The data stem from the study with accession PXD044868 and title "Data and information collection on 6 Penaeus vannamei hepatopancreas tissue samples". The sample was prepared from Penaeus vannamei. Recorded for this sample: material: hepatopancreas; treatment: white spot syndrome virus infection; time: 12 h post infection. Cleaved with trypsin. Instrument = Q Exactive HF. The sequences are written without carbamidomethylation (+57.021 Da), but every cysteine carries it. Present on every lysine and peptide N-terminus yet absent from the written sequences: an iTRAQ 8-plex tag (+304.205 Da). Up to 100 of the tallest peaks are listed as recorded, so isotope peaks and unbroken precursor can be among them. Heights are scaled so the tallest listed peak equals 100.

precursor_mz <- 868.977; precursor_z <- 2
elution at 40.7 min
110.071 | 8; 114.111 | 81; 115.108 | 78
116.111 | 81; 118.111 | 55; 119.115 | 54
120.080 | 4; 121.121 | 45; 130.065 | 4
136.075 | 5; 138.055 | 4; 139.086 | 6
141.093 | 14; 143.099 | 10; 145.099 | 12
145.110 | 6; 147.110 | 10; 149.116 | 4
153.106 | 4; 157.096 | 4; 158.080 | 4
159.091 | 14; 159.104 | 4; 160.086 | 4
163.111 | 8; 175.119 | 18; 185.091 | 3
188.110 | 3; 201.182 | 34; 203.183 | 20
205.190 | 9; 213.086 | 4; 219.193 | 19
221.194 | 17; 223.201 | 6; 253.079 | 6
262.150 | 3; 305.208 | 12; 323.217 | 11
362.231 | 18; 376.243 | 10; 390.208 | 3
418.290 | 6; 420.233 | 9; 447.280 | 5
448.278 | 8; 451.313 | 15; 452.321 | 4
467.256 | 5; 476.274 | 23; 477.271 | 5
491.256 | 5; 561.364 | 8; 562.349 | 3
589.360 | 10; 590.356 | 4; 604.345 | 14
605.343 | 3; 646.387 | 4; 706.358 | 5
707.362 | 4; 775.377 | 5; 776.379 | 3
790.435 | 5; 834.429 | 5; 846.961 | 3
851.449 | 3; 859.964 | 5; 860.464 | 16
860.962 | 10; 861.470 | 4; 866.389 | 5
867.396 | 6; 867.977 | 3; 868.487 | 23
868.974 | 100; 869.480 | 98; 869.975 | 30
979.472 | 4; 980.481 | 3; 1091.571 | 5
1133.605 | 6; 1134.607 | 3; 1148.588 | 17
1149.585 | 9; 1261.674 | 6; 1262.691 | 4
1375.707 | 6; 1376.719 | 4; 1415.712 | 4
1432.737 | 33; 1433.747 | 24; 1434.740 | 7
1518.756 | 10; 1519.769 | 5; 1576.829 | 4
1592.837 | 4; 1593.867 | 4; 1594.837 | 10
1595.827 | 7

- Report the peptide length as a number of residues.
  It has 14 residues.

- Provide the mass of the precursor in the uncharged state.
  1735.939 Da, from (m/z − 1.00728) × 2.

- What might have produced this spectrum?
  1. GNLGGSLTELTQSR [99%]

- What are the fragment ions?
  868.974 parent^2 | 869.480 parent^2+i | 116.111 tag reporter | 114.111 tag reporter | 115.108 tag reporter | 118.111 tag reporter | 119.115 tag reporter | 121.121 tag reporter | 869.975 parent^2+2i | 476.274 b2 | 175.119 y1 | 362.231 b1 | 1148.588 y11 | 860.464 parent-NH3^2 | 604.345 y5 | 860.962 parent-NH3^2+i | 589.360 b3 | 1149.585 y11+i | 561.364 a3 | 448.278 a2 | 1133.605 b9 | 1261.674 y12 | 1375.707 y13 | 859.964 parent-H2O^2 | 1091.571 y10 | 834.429 y7 | 491.256 y4 | 790.435 b6 | 646.387 b4 | 1376.719 y13+i | 861.470 parent-NH3^2+2i | 262.150 y2 | 605.343 y5+i | 1134.607 b9+i | 390.208 y3

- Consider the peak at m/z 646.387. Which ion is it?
  At m/z 646.387: b4, corresponding to the first 4 residues (GNLG), charge 1+.

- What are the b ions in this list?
  b1, b2, b3, b4, b6 and b9.

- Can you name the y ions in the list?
  y1, y2, y3, y4, y5, y7, y10, y11, y12 and y13.

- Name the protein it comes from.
  Putative transforming acidic coiled-coil-containing protein 1-like isoform X1 (C7M84_025443, A0A423TY50), residues 871 to 884.